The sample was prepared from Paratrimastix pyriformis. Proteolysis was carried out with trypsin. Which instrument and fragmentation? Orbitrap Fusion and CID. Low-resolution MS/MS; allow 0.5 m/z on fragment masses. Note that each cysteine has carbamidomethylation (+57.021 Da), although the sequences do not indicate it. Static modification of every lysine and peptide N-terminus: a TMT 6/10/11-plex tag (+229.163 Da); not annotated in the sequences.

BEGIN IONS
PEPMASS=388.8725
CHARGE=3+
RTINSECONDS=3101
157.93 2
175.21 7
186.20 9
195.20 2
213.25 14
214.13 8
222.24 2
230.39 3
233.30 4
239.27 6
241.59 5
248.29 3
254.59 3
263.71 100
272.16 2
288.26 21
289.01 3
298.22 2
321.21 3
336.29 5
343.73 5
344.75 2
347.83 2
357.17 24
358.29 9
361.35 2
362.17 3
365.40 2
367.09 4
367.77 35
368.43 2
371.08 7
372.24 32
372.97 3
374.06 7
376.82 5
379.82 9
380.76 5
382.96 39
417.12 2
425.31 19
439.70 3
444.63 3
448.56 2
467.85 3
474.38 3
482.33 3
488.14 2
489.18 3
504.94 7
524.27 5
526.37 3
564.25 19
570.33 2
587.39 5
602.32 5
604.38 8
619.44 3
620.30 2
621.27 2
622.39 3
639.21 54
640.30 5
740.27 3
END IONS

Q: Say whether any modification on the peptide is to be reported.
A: No, nothing to report.

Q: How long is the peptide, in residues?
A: It contains 7 residues.

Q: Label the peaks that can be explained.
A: y1 +R 175.21, y2 +L 288.26, y3 +H 425.31, y3^2+ 213.25, y4 +T 526.37, y4^2+ 263.71, b2 +YM 524.27, b3 +D 639.21, b4 +T 740.27, prec-H2O^3+ 382.96, b3 isotope 640.30

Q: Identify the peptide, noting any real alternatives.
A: {"YMDTHLR": 0.95}

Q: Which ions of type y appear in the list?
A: y1, y2, y3 and y4.

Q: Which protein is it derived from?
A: Phytoene dehydrogenase (PAPYR_5236, A0ABQ8UIA1), residues 344 to 350.

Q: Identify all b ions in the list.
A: b2, b3 and b4.

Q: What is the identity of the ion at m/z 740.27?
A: m/z 740.27 is labelled b4, which refers to the first 4 residues (YMDT), charge 1+.